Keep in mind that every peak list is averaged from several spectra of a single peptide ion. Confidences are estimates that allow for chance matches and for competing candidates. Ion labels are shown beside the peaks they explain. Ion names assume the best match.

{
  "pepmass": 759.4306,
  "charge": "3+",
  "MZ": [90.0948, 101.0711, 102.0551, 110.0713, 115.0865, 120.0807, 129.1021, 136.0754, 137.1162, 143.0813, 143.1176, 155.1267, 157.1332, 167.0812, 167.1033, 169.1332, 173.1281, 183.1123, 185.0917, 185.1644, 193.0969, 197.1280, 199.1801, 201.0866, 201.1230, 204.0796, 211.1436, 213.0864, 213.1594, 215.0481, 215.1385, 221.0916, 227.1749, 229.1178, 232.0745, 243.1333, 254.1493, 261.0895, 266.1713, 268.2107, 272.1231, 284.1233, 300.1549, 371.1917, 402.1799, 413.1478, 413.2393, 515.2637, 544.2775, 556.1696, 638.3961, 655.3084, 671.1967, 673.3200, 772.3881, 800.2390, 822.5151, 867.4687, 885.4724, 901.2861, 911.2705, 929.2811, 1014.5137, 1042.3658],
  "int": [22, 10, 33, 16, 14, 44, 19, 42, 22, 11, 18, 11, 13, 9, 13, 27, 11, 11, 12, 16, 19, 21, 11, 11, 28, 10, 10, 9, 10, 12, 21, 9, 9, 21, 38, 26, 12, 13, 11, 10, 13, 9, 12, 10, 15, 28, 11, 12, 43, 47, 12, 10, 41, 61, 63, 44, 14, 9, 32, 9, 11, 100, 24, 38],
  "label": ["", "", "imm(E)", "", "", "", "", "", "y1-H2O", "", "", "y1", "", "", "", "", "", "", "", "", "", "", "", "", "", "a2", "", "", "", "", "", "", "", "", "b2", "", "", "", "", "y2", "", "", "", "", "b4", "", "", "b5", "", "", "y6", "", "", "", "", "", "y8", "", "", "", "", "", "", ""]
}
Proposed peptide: AC(cam)IGIITNPVNTTVAIAAEVLK(+8) - fairly high, 90%
Order not shown by the fragments: A1-C2, I3-G4, I6-V14, A15-I16, A17-V20

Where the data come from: Sampled organism(s): Escherichia coli. Tandem mass spectra were obtained by HCD.